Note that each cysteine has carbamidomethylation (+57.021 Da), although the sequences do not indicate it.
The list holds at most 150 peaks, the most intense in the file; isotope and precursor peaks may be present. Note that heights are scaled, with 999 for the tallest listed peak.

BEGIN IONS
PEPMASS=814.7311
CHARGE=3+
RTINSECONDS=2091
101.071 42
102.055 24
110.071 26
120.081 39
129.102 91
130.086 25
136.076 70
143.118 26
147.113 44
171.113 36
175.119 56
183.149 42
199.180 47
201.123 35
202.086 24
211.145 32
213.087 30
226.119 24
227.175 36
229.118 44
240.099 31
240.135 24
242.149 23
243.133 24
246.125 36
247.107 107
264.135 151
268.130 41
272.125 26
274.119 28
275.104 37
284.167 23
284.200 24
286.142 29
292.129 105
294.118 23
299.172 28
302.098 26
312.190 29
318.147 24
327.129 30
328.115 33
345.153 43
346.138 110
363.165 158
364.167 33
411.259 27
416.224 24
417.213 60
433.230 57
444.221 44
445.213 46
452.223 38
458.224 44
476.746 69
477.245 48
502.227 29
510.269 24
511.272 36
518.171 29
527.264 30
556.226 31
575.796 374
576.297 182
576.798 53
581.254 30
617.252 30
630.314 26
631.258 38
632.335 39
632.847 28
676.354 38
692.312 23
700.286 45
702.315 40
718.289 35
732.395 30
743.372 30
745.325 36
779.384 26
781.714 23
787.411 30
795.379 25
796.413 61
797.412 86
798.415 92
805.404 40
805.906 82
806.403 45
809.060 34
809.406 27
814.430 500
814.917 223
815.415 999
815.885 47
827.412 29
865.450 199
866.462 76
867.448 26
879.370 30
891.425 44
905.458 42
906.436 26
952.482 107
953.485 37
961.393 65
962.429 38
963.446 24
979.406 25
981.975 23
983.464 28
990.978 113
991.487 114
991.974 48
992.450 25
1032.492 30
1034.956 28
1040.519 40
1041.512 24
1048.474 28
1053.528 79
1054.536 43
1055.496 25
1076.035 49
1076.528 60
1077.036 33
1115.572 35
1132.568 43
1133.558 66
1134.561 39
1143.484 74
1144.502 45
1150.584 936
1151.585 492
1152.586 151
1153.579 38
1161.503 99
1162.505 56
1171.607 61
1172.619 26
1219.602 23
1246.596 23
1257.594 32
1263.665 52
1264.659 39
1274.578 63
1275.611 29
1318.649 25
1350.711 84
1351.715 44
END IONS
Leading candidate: QYAVGDETDLSIPTSPTSKYNR
Reliability: secure
Formula: C105H164N28O39
Precursor error: +0.2 ppm
Bonds covered: 12 of 21
Peak labels:
y1	175.119
y3	452.223
y7	865.450
y7²⁺	433.230
y8	952.482
y8²⁺	476.746
y9	1053.528
y9²⁺	527.264
y10	1150.584
y10²⁺	575.796
y11	1263.665
y11²⁺	632.335
y12	1350.711
y13²⁺	732.395
y18²⁺	990.978
y19²⁺	1040.519
y20²⁺	1076.035
b2	292.129
b3	363.165
b9	979.406
y10-H2O	1132.568
y10-NH3	1133.558
y18-H2O²⁺	981.975
b2-H2O	274.119
b2-NH3	275.104
b3-H2O	345.153
b3-NH3	346.138
b4-H2O	444.221
b4-NH3	445.213
b5-NH3	502.227
b6-NH3	617.252
b9-H2O	961.393
b11-H2O	1161.503
b12-H2O	1274.578
a1	101.071
a2	264.135
precursor-NH3³⁺	809.060
int(AV-CO)	143.118
int(AV)	171.113
int(IP-CO)	183.149
int(LS)	201.123
int(IP)	211.145
int(DL)	229.118
int(PTS-H2O)	268.130
int(VGD)	272.125
int(PTS)	286.142
int(GDE)	302.098
int(IPT)	312.190
int(LSIP)	411.259
immonium E	102.055
immonium Y	136.076
b3+i	364.167
y8²⁺+i	477.245
y10²⁺+i	576.297
y10²⁺+2i	576.798
y8+i	953.485
y18²⁺+i	991.487
y9+i	1054.536
y20²⁺+i	1076.528
y20²⁺+2i	1077.036
y10-NH3+i	1134.561
y10+i	1151.585
y10+2i	1152.586
b11-H2O+i	1162.505
y11+i	1264.659
y12+i	1351.715

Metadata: Sample conditions: run type: standard. Method used for fragmentation: HCD. These are synthetic peptides, not a digest.